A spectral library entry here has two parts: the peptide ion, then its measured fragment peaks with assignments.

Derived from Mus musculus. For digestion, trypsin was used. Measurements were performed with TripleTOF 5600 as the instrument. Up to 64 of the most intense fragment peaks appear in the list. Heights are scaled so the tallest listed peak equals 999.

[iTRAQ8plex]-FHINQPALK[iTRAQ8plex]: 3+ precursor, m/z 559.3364
110.07 835 Imm-H
129.10 62
132.07 72
136.07 138
139.08 63
141.09 308
143.10 293
145.10 173
145.11 129
147.11 250
153.11 124
157.10 63
158.08 72
159.10 123
160.09 746
162.09 246
163.11 117
165.12 66
166.10 53
169.09 53
171.06 62
171.11 59
174.10 85
175.11 82
176.11 61
188.15 66
201.18 721
203.18 204
205.19 98
219.19 381
221.19 164
233.13 75
295.17 265 b2²⁺
304.23 60
305.21 202
321.21 94
322.23 65
323.21 132
323.23 60
418.30 67
424.28 211 a1
440.28 78
451.31 482 y1
452.28 999 b1
473.26 78
505.29 66
550.27 69
561.34 88
561.35 270 a2
564.39 176 y2
589.34 443 b2
590.32 77
633.32 55
635.43 90
635.45 60 y3
651.32 69
702.42 62
702.43 53 b3
732.48 301 y4
816.46 160
816.47 88 b4
833.47 54
945.51 57
1675.99 65
Chance of being right: 0.99

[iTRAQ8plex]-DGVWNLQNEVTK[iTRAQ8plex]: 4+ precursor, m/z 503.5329
130.06 296
132.08 180
136.08 456
141.09 433
143.10 271
145.10 316
147.11 453
153.11 522
159.09 910 Imm-W
160.09 533
162.09 334
171.06 225
200.13 186
201.18 976
203.18 408
205.19 260
215.12 237
219.19 614
221.19 225
223.20 225
226.08 172
244.09 208
255.15 191
284.10 184
305.21 443
315.16 214
322.24 215
362.23 315
376.25 173
388.24 952
399.12 180
406.25 625
418.29 375
420.23 718 b1
427.11 191
434.26 178
451.30 420
451.32 896 y1
477.26 979 b2
477.28 216
487.31 197
505.33 338
519.34 532
531.29 315
548.33 794 a3
548.37 183
548.37 478
552.37 751 y2
575.34 180
576.32 999 b3
618.42 220
628.34 352
628.36 170
629.34 489
632.43 611
661.38 202
701.41 261
751.50 229
762.41 306 b4
779.50 282
780.48 343 y4
876.44 385 b5
876.47 419
1005.62 613
Chance of being right: 0.99

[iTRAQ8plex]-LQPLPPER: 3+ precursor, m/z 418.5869
101.02 30
101.07 70 Imm-Q
112.09 34 Imm-R-NH3
126.05 36
130.10 29
139.09 66
141.10 158
143.10 181
145.10 85
145.11 120
147.11 130
149.12 46
153.11 389
157.11 28 y1-H2O
158.08 41
158.09 57 y1-NH3
159.10 60
160.09 365
161.11 42
162.09 109
163.11 48
171.06 69
175.12 372 y1
181.10 31
183.15 164
188.15 55
192.12 28
195.11 41 int(PP)
199.11 115 int(PE-CO)
201.18 92
203.19 41
208.11 34
209.65 29
219.19 38
226.12 42 int(QP)
227.10 146 int(PE)
244.13 56
245.11 59
255.15 60
269.12 46
287.14 62 y2-NH3
304.23 170
305.21 281 whole tag
324.15 64 int(PPE)
341.18 138
342.17 104
366.18 50
384.19 168 y3-NH3
388.25 28
390.30 139 a1
401.22 182 y3
435.32 96
438.24 130
464.22 32
480.26 51 y4-H2O
481.24 214 y4-NH3
498.27 999 y4
518.36 67 a2
529.33 36 b2-NH3
546.35 528 b2
611.35 40 y5
705.38 36
708.41 302 y6
802.43 114
Chance of being right: 0.99

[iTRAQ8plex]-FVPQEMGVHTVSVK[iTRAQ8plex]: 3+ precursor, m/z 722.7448
110.07 463 Imm-H
141.09 151
143.10 186
145.09 133
145.11 133
147.11 97
157.10 79
160.09 292
161.10 97
162.09 150
163.11 123
175.12 71
186.10 99
195.09 71
201.12 79
201.18 391
203.18 248
205.18 126
219.19 240
221.19 123
226.12 259
239.11 79
276.14 124
294.16 79 int(GVH)
305.21 238
317.19 97
323.22 88
355.16 259 int(PQE)
418.28 82
419.25 82
424.28 250 a1
451.32 382 y1
452.28 923 b1
452.30 240
486.20 102 int(PQEM)
523.35 264 a2
544.23 71
550.38 97 y2
551.35 999 b2
614.30 90
637.42 287 y3
707.37 79 b10-NH3²⁺
736.48 133 y4
751.38 84 y11-NH3²⁺
779.35 91
799.45 79 y12-H2O²⁺
837.55 203
838.53 84
847.52 78
862.39 97
905.50 185 b5
905.53 79
956.57 82 y6-H2O
956.60 73
961.46 113
974.61 141
1036.56 97 b6
1049.48 82
1093.59 264
1192.61 212 b8
1192.67 176
1311.68 88 b9-H2O
1616.88 194
1862.03 82
Chance of being right: 0.99